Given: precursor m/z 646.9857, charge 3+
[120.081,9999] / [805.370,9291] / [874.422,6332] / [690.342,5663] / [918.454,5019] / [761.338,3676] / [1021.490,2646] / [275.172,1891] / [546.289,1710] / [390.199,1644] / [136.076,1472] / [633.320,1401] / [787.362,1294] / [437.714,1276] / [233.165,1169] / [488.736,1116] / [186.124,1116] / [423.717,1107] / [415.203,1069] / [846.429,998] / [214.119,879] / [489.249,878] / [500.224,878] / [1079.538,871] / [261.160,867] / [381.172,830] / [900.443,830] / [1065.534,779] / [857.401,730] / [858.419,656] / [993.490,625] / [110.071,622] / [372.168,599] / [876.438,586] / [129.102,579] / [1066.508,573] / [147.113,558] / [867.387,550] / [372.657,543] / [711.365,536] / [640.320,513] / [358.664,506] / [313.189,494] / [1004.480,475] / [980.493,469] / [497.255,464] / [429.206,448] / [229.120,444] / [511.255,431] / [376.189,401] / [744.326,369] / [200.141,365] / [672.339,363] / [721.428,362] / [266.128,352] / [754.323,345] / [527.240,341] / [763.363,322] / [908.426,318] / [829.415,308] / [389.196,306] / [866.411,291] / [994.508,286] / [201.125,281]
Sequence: YAHQFNLFLDGSGVDGAK
How sure: almost certain, 99%
Molecular formula: C88H127N23O27 | Theoretical neutral mass: 1937.9272 Da | Error: +4.2 ppm | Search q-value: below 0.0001 | Source protein: TonB-dependent receptor plug (Celly_0703, F0RBS1) | Location: 404-421 | Neutral mass: 1937.935 Da | Residues whose order the peaks leave open: Y1-H3, F5-N6, G13-V14, G16-A17
Marked peaks:
- immonium H, 110.071
- immonium F, 120.081
- y1-H2O, 129.102
- immonium Y, 136.076
- y1, 147.113
- y2-H2O, 200.141
- y2-NH3, 201.125
- int. LD, 229.120
- int. LF-CO, 233.165
- int. LF, 261.160
- int. HQ, 266.128
- y3, 275.172
- b3, 372.168
- b6-NH3²⁺, 372.657
- int. FLD, 376.189
- b6²⁺, 381.172
- y4, 390.199
- b7-NH3²⁺, 429.206
- b7²⁺, 437.714
- b4, 500.224
- int. HQFN, 527.240
- y6, 546.289
- y7, 633.320
- y8, 690.342
- b6, 761.338
- y9-H2O, 787.362
- y9, 805.370
- a7, 846.429
- b7-NH3, 857.401
- b7, 874.422
- y10-H2O, 900.443
- y10, 918.454
- a8, 993.490
- b8, 1021.490

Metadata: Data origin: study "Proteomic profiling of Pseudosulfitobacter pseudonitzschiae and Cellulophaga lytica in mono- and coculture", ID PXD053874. The study's record names Cellulophaga lytica and Pseudosulfitobacter pseudonitzschiae. Experimental condition: material: cells from agar colonies; medium: RMAR agar (1.2% agar). Protease for the digest: trypsin. The instrument was Orbitrap Exploris 480, and the fragmentation method was HCD.